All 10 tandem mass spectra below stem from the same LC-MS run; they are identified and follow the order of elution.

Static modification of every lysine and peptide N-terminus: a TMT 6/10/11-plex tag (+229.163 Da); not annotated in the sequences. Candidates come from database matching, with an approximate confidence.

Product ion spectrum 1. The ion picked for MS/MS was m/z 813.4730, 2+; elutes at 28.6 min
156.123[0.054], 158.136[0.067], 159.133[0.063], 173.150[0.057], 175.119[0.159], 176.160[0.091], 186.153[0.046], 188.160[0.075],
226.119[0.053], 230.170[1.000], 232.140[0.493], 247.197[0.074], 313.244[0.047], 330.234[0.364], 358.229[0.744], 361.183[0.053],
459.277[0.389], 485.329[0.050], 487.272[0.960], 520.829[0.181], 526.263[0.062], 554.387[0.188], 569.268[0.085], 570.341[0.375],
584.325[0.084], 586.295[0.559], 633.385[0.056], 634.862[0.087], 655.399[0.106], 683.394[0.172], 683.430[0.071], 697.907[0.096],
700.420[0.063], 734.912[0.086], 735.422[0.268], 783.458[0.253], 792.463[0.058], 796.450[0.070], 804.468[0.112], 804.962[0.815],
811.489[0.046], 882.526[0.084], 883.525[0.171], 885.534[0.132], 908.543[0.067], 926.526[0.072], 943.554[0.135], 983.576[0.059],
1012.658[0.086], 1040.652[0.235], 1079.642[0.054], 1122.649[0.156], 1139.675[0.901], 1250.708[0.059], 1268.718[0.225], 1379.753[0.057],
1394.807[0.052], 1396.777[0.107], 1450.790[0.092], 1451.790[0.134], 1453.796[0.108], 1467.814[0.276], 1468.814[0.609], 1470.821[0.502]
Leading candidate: QEPVKPQEGR [0.99]
Matched peaks:
y1	175.119
int PQ	226.119
cleaved tag	230.170
y2	232.140
a1	330.234
b1	358.229
y3	361.183
a2	459.277
b2	487.272
b5²⁺	520.829
int PVK	554.387
y5-NH3	569.268
y8²⁺	570.341
b3	584.325
y5	586.295
b7²⁺	633.385
y9²⁺	634.862
a4	655.399
b4	683.394
int EPVK	683.430
b8²⁺	697.907
precursor-H2O²⁺	804.468
precursor-NH3²⁺	804.962
int PVKPQE	908.543
y6-NH3	926.526
y6	943.554
a5	1012.658
b5	1040.652
y8-NH3	1122.649
y8	1139.675
y9-H2O	1250.708
y9	1268.718
b8	1394.807

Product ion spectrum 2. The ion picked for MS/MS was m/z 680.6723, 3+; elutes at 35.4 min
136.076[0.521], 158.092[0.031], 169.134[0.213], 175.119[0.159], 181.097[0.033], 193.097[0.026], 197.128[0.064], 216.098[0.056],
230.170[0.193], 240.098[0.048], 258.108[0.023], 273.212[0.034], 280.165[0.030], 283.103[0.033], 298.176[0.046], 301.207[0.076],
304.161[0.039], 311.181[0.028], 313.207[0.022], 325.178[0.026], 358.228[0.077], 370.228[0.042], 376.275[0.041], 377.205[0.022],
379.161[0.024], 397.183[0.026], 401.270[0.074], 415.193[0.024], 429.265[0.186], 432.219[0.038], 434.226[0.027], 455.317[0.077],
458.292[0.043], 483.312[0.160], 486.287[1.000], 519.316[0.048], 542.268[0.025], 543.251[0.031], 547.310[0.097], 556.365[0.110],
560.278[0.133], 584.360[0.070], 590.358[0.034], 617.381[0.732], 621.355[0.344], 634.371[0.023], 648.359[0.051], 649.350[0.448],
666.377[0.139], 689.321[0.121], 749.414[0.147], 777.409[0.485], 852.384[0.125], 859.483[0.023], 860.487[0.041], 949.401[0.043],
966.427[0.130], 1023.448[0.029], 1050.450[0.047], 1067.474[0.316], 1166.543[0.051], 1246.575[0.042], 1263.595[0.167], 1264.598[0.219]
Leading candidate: AGAGYQPVTNYEQQER [0.99]
Matched peaks:
imm Y	136.076
y1-NH3	158.092
int PV-CO	169.134
y1	175.119
int PV	197.128
int TN	216.098
cleaved tag	230.170
int EQ-H2O	240.098
int EQ	258.108
a1	273.212
int PVT-H2O	280.165
int PVT	298.176
b1	301.207
y2	304.161
b2	358.228
int TNY	379.161
a3	401.270
y3-NH3	415.193
b3	429.265
y3	432.219
a4	458.292
b4	486.287
y4-H2O	542.268
y4-NH3	543.251
y4	560.278
a5	621.355
b5	649.350
y5	689.321
a6	749.414
b6	777.409
y6	852.384
y7-NH3	949.401
y7	966.427
y8-NH3	1050.450
y8	1067.474
y9	1166.543
y10-NH3	1246.575
y10	1263.595
y10 M+1	1264.598

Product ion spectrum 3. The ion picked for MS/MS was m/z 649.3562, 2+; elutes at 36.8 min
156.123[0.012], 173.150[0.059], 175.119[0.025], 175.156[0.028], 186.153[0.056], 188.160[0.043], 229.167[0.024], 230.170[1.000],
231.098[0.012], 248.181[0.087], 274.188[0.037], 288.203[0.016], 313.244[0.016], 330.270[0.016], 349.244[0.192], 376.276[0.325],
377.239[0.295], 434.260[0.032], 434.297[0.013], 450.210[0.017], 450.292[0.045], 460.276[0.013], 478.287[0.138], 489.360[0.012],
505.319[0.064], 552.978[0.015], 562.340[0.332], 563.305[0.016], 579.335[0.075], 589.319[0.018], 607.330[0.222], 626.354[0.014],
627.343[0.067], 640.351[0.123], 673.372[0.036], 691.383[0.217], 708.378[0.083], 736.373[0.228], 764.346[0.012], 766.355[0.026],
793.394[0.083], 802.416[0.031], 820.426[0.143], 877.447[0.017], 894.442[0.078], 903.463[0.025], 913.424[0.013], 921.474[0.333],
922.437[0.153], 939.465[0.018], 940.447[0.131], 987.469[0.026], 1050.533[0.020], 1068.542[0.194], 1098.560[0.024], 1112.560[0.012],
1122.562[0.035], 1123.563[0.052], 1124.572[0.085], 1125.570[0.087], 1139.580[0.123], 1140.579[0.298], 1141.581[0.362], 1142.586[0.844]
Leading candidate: FTEEGEK [0.99]
Matched peaks:
cleaved tag	230.170
int TE	231.098
a1	349.244
y1	376.276
b1	377.239
a2	450.292
b2-H2O	460.276
b2	478.287
y2	505.319
y3	562.340
a3	579.335
b3-H2O	589.319
b3	607.330
precursor-H2O²⁺	640.351
y4-H2O	673.372
y4	691.383
a4	708.378
b4	736.373
b5	793.394
y5-H2O	802.416
y5	820.426
a6	894.442
y6-H2O	903.463
y6	921.474
b6	922.437

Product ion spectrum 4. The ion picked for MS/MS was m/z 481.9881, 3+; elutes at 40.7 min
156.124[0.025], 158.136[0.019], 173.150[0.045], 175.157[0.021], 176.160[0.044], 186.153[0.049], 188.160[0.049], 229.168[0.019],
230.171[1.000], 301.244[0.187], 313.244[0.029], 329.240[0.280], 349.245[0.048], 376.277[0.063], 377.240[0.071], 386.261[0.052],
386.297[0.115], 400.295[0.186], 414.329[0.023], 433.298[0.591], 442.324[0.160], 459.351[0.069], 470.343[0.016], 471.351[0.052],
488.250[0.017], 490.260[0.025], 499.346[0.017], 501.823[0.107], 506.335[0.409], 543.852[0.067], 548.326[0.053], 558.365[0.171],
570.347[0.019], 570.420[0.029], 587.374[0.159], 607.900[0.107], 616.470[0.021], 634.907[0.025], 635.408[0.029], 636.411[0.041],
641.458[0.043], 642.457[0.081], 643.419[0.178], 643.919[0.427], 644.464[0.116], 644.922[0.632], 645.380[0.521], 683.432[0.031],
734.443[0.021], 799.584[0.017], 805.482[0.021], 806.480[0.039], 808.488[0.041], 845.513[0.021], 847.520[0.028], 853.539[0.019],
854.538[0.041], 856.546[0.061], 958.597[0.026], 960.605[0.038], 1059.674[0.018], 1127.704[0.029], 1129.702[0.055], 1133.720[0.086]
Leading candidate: VLKPDGK [0.99]
Matched peaks:
cleaved tag	230.171
a1	301.244
b1	329.240
y1	376.277
b3²⁺	400.295
a2	414.329
y2	433.298
b2	442.324
y5²⁺	501.823
b5²⁺	506.335
y3	548.326
y6²⁺	558.365
int KPD	570.347
y4	645.380
int LKPD	683.432
b3	799.584

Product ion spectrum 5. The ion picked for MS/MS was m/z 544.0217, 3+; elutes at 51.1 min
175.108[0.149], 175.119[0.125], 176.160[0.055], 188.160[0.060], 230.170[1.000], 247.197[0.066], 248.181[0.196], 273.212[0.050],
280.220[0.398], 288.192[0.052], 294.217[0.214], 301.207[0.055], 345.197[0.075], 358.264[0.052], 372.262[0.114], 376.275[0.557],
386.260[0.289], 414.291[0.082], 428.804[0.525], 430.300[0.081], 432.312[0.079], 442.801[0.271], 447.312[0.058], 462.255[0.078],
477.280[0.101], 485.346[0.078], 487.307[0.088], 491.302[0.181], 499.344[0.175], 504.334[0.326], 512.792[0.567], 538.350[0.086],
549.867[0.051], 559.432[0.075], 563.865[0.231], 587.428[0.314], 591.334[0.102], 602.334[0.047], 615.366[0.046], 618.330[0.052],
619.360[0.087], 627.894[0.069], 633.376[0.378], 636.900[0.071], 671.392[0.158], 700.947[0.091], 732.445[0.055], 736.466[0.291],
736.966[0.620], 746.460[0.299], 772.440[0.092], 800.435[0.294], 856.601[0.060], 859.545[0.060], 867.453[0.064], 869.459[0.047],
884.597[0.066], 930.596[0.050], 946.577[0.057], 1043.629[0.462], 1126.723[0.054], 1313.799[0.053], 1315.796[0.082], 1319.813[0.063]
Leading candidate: KPSILEQK [0.99]
Matched peaks:
cleaved tag	230.170
b1²⁺	294.217
y1-H2O	358.264
y1	376.275
b3²⁺	386.260
b4²⁺	442.801
y2-NH3	487.307
b5²⁺	499.344
y2	504.334
precursor-NH3³⁺	538.350
a1	559.432
b6²⁺	563.865
b1	587.428
y3-H2O	615.366
b7²⁺	627.894
y3	633.376
y4	746.460
a4	856.601
y5	859.545
b4	884.597
y6	946.577
y7	1043.629
b6	1126.723

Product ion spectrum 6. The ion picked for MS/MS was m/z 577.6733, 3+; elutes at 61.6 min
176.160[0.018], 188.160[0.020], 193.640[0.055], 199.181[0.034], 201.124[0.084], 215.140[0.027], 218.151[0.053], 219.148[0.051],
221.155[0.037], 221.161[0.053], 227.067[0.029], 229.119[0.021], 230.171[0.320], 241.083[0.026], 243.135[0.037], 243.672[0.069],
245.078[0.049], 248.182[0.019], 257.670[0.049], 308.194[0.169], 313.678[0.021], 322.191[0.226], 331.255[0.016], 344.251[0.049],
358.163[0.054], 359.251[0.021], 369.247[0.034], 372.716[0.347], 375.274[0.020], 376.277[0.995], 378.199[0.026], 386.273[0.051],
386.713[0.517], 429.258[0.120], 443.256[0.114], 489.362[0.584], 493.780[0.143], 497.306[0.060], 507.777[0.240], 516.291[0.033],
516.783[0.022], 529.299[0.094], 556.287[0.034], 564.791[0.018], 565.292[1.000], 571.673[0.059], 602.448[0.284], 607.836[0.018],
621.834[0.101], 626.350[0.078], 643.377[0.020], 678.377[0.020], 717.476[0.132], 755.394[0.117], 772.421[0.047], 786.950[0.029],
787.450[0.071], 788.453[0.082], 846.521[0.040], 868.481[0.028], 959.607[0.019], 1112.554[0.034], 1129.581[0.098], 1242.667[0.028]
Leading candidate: RQEELEDLIK [0.99]
Matched peaks:
b1²⁺	193.640
int DL-CO	201.124
int EL-CO	215.140
int ED-H2O	227.067
int DL	229.119
cleaved tag	230.171
int EL	243.135
int ED	245.078
b2²⁺	257.670
b3-NH3²⁺	313.678
b3²⁺	322.191
int LED	358.163
y1-NH3	359.251
y1	376.277
b4-NH3²⁺	378.199
b1	386.273
b4²⁺	386.713
b5²⁺	443.256
y2	489.362
b2-NH3	497.306
b6²⁺	507.777
b7-H2O²⁺	556.287
b7²⁺	565.292
precursor-H2O³⁺	571.673
y3	602.448
b8²⁺	621.834
b3-NH3	626.350
b3	643.377
b9²⁺	678.377
y4	717.476
b4-NH3	755.394
b4	772.421
y5	846.521
b5-NH3	868.481
y6	959.607
b7-NH3	1112.554
b7	1129.581
b8	1242.667

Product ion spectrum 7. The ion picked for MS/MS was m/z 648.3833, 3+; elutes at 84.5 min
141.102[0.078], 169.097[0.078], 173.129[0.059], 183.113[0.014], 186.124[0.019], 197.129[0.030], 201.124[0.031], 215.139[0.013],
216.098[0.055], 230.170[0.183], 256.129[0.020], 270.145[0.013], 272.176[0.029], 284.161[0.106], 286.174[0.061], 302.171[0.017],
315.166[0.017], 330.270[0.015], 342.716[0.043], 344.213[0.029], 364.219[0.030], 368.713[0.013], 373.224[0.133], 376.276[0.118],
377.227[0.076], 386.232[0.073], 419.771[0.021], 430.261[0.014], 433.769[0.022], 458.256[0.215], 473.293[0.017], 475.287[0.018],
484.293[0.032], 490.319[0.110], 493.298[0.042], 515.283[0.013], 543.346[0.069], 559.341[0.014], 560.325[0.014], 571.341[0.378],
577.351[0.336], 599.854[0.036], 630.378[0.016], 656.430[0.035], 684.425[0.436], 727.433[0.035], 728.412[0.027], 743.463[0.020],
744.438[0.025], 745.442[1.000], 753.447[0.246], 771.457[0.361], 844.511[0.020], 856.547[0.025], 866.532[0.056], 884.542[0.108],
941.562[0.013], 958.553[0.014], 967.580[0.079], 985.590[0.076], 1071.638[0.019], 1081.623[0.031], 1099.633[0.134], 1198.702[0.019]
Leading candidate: NNLLSLTNVPASNK [0.99]
Matched peaks:
int PA-CO	141.102
int PA	169.097
int LS-CO	173.129
int LS-H2O	183.113
int VP	197.129
int LS	201.124
int LT	215.139
int TN	216.098
cleaved tag	230.170
int PAS	256.129
int SLT-H2O	284.161
int SLT	302.171
int TNV	315.166
b1	344.213
y5-H2O²⁺	364.219
y5²⁺	373.224
y1	376.276
a2	430.261
b2	458.256
y2-NH3	473.293
y2	490.319
a3	543.346
y3-H2O	559.341
y3-NH3	560.325
b3	571.341
y3	577.351
y4-H2O	630.378
a4	656.430
b4	684.425
y5-H2O	727.433
y5-NH3	728.412
a5	743.463
y5	745.442
b5-H2O	753.447
b5	771.457
y6	844.511
a6	856.547
b6-H2O	866.532
b6	884.542
y7	958.553
b7-H2O	967.580
b7	985.590
a8	1071.638
b8-H2O	1081.623
b8	1099.633
b9	1198.702

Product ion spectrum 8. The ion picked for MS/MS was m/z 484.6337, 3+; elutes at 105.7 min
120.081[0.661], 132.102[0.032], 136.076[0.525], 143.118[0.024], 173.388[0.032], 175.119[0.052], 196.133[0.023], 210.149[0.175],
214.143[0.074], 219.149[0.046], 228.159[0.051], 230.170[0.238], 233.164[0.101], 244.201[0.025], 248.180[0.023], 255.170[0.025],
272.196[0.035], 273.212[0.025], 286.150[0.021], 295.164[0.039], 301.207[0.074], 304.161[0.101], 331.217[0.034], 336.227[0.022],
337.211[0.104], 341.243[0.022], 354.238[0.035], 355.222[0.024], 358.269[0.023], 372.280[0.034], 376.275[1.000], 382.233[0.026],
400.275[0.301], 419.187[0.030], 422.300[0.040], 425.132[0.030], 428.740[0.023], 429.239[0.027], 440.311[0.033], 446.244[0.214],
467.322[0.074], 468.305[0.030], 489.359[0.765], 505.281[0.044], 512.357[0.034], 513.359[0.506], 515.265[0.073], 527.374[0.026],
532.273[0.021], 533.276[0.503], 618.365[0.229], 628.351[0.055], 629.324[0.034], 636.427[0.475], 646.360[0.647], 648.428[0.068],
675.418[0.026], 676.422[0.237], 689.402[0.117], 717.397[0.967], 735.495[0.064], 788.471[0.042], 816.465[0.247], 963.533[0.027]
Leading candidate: TDSLAVFLK [0.99]
Matched peaks:
imm F	120.081
cleaved tag	230.170
b1	331.217
y1	376.275
b2	446.244
y2	489.359
a3	505.281
b3-H2O	515.265
b3	533.276
a4	618.365
b4-H2O	628.351
y3	636.427
b4	646.360
a5	689.402
b5	717.397
y4	735.495
a6	788.471
b6	816.465
b7	963.533

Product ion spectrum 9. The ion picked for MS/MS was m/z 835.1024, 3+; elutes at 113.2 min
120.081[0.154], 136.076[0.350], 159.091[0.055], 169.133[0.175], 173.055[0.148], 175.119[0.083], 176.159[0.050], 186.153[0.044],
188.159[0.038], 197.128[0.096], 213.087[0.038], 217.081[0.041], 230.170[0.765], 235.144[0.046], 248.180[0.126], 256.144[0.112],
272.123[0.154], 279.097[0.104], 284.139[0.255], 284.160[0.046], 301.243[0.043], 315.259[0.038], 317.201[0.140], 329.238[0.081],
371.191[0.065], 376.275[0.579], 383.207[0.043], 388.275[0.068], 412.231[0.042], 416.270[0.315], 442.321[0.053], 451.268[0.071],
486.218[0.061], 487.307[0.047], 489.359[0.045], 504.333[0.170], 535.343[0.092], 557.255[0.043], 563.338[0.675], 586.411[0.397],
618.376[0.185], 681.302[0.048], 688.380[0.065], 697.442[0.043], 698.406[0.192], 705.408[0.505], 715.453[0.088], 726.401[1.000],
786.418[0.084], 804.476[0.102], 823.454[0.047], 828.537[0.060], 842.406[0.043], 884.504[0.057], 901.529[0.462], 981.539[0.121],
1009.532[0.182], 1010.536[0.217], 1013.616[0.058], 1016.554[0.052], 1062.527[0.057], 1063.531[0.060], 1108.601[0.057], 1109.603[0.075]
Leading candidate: SVFYPWVYDTDPVSNQK [0.99]
Matched peaks:
imm F	120.081
imm Y	136.076
imm W	159.091
int PV-CO	169.133
int PV	197.128
int DP	213.087
int DT	217.081
cleaved tag	230.170
int PW-CO	256.144
int YD	279.097
int PW	284.139
int PVS	284.160
b1	317.201
y1	376.275
int PWV	383.207
a2	388.275
b2	416.270
y6²⁺	451.268
y2-NH3	487.307
y2	504.333
a3	535.343
b3	563.338
y3	618.376
y4-NH3	688.380
a4	698.406
y4	705.408
b4	726.401
y5	804.476
b5	823.454
y6-NH3	884.504
y6	901.529
a6	981.539
b6	1009.532
b6 M+1	1010.536
y7	1016.554
b7	1108.601
b7 M+1	1109.603

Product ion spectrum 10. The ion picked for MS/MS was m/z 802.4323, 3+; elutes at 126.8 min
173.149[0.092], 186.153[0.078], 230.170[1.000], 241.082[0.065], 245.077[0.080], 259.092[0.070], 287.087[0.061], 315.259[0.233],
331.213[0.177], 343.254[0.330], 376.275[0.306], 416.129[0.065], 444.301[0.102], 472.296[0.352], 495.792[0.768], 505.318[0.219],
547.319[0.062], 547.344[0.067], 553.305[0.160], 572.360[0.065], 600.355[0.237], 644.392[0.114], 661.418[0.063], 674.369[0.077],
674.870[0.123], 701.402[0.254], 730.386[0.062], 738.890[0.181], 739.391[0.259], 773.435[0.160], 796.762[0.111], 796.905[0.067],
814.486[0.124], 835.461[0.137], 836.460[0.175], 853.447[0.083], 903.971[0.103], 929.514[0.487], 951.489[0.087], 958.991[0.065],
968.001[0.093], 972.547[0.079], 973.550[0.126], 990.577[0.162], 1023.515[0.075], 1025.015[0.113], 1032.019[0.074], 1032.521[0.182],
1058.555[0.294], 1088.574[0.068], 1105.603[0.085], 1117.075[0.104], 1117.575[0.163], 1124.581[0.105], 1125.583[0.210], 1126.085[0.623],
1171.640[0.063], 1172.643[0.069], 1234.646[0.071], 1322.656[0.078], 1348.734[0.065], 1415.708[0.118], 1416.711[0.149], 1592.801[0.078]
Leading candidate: LEQTLDELEDSLEREK [0.99]
Matched peaks:
cleaved tag	230.170
int DE	245.077
a1	315.259
y3²⁺	331.213
b1	343.254
y1	376.275
a2	444.301
b2	472.296
y6²⁺	495.792
y2	505.318
y7²⁺	553.305
a3	572.360
b3	600.355
y3-NH3	644.392
y3	661.418
y9²⁺	674.369
y9²⁺ M+1	674.870
b4	701.402
y10²⁺	738.890
y10²⁺ M+1	739.391
y4-NH3	773.435
precursor-NH3³⁺	796.762
b5	814.486
b6	929.514
y14-NH3²⁺	958.991
y6-NH3	973.550
y6	990.577
y15-NH3²⁺	1023.515
y15²⁺	1032.019
b7	1058.555
y7-NH3	1088.574
y7	1105.603
b8	1171.640
b8 M+1	1172.643
y8	1234.646
b10	1415.708
b10 M+1	1416.711

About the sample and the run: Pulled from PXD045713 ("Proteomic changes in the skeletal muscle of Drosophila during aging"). Biological source: Drosophila melanogaster. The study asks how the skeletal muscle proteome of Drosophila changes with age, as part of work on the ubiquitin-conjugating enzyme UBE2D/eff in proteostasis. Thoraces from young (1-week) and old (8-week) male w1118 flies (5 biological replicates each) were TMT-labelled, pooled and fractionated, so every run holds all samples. Experimental condition: run type: fraction series; strain: w1118; material: thorax (skeletal muscle), male; mixed conditions: age 1 week and 8 weeks; fraction: 7. The sample was digested using trypsin. Note that the data were acquired on Orbitrap Fusion with HCD fragmentation.